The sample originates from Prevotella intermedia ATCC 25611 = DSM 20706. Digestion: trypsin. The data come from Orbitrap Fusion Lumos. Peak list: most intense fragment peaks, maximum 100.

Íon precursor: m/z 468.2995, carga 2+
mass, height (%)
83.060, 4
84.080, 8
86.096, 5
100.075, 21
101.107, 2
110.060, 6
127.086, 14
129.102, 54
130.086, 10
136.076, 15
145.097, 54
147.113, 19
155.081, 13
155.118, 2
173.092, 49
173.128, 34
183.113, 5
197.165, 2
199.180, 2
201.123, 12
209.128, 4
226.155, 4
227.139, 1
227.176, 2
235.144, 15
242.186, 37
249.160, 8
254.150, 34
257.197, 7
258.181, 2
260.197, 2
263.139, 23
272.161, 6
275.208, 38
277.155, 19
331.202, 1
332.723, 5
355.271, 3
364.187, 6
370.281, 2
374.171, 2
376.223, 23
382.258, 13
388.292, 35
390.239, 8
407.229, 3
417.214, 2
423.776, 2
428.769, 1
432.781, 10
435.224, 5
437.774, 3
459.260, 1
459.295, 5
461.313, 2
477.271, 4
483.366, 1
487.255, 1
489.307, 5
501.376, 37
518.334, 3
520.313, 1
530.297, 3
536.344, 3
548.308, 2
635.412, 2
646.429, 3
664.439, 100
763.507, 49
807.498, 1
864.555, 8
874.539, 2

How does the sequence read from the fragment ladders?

The neutral mass is 934.584 Da for the 2+ precursor at m/z 468.2995.

The y ladder begins at 19.018 (water plus a proton) and is read from the C-terminus:
y1 147.113: +128.095 = K
y2 275.208: +128.095 = K
y3 388.292: +113.084 = L/I
y4 501.376: +113.084 = L/I
y5 664.439: +163.063 = Y
y6 763.507: +99.068 = V
y7 864.555: +101.048 = T
Remaining mass between the last y ion and MH+: 71.04 = A

Reading from the N-terminal end, the b series starts at a proton (1.007):
b2 173.092: +172.085 = tentatively A + T, order unknown
b3 272.161: +99.069 = V
b4 435.224: +163.063 = Y
b5 548.308: +113.084 = L/I
Last b ion to whole peptide (MH+, less water): 369.27 = an unresolved gap

Calculated mass 934.585 Da; matched peptide ATVYILKK. Telling L from I takes more than these masses.

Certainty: firm, 99%
Identified fragments: imm(K-NH3) at 84.080 | imm(L/I) at 86.096 | imm(K) at 101.107 | y1-H2O at 129.102 | y1-NH3 at 130.086 | imm(Y) at 136.076 | a2 at 145.097 | y1 at 147.113 | b2-H2O at 155.081 | b2 at 173.092 | internal TV-CO at 173.128 | internal TV-H2O at 183.113 | internal IL-CO at 199.180 | internal TV at 201.123 | internal IL at 227.176 | internal VY-CO at 235.144 | internal LK at 242.186 | internal YI-CO at 249.160 | b3-H2O at 254.150 | y2-H2O at 257.197 | y2-NH3 at 258.181 | internal VY at 263.139 | b3 at 272.161 | y2 at 275.208 | internal YI at 277.155 | y5++ at 332.723 | internal ILK at 355.271 | internal TVY at 364.187 | y3-H2O at 370.281 | internal VYI at 376.223 | y6++ at 382.258 | y3 at 388.292 | internal YIL at 390.239 | a4 at 407.229 | b4-H2O at 417.214 | y7-H2O++ at 423.776 | y7++ at 432.781 | b4 at 435.224 | parent-H2O++ at 459.295 | internal TVYI at 477.271 | y4-H2O at 483.366 | internal VYIL at 489.307 | y4 at 501.376 | internal YILK at 518.334 | a5 at 520.313 | b5-H2O at 530.297 | b5 at 548.308 | y5 at 664.439 | y6 at 763.507 | y7 at 864.555